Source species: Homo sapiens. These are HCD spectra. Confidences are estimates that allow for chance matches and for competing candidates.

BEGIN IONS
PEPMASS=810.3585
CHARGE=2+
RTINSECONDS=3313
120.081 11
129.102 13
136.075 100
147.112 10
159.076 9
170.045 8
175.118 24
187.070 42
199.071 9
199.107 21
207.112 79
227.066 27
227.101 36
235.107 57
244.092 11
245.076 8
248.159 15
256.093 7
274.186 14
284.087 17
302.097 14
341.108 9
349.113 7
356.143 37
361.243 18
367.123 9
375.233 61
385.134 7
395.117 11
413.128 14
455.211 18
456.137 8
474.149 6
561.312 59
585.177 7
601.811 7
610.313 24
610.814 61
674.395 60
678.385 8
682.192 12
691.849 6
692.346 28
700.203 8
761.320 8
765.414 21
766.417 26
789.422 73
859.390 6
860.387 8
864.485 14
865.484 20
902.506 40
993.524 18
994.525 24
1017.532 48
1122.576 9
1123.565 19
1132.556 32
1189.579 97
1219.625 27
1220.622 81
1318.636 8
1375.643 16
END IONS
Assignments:
mz,ion
175.118,y1
227.066,b2-H2O
244.092,internal-GEG
245.076,b2
274.186,y2
284.087,b3-H2O
302.097,b3
375.233,y3
413.128,b4-H2O
561.312,y4
585.177,b6-H2O
674.395,y5
700.203,b7-H2O
789.422,y6
902.506,y7
1017.532,y8
1132.556,y9
1189.579,y10
1375.643,y12
Peptide call: EDGEGDDLDLWTVR (99%)
Mods: none | Elemental formula: C68H102N18O28 | Theoretical neutral mass: 1618.7111 Da | Explained intensity: 39% | Backbone bonds with an ion: 12 of 13 | Protein: Stromal cell-derived factor 2-like protein 1 (SDF2L1, Q9HCN8) | Protein positions: 135-148 | Measured neutral mass: 1618.702 Da